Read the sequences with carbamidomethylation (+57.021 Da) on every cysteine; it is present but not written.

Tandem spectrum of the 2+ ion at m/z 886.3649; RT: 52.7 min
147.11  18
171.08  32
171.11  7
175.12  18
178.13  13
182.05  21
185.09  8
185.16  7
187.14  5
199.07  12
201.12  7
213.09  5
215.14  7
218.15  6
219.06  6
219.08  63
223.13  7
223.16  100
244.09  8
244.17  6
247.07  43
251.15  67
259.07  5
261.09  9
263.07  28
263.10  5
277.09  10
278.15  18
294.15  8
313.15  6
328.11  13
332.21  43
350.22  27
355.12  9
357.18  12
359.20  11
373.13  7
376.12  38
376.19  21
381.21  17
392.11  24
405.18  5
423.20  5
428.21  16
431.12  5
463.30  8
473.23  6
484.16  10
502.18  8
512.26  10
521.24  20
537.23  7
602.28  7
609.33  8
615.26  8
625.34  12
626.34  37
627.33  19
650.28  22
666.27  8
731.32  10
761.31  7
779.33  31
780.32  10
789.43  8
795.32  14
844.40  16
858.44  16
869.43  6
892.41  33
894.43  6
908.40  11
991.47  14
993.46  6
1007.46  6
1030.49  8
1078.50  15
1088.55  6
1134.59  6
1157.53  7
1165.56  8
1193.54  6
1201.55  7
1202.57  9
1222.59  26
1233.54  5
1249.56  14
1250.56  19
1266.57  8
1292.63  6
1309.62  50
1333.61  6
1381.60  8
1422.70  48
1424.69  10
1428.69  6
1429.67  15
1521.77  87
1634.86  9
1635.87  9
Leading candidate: DMEM(ox)GNSVIEENEMK, probability 95%
Modified residues: oxidation on M4
Formula: C69H114N18O30S3
Calculated mass: 1770.7110 Da
Mass error: +2.4 ppm
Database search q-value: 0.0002
Protein match: Amino acid transporter (SLC1A3, A0A6J2E3W9)
Residues: 506-520
Protein's organism: Zalophus californianus
Residues the ladder does not order: D1-M2, G5-N6, N12-E13
Fragment matches: 147.11 (y1 +K), 278.15 (y2 +M), 521.24 (y4 +NE), 650.28 (y5 +E), 779.33 (y6 +E), 892.41 (y7 +I), 991.47 (y8 +V), 1078.50 (y9 +S), 1249.56 (y11 +GN), 247.07 (b2 +DM), 376.12 (b3 +E), 761.31 (y6-H2O), 219.08 (a2), 502.18 (EENE internal), 1250.56 (y11 iso1)
Probable second peptide in the scan: HIVLSGGSTMYPGLPSR/2 at m/z 886.46, with 175.12 (y1), 251.15 (b2), 350.22 (b3), 359.20 (y3), 463.30 (b4), 1165.56 (y11), 1222.59 (y12), 1309.62 (y13), 1422.70 (y14), 1521.77 (y15), 1634.86 (y16)

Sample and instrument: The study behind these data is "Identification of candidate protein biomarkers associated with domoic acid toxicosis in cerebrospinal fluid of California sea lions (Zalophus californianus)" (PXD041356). Biological source: Zalophus californianus. Sample conditions: material: cerebrospinal fluid; setting: stranded animals in rehabilitation, collected post-mortem. Enzyme used for proteolysis: trypsin. Source instrument: Orbitrap Fusion Lumos.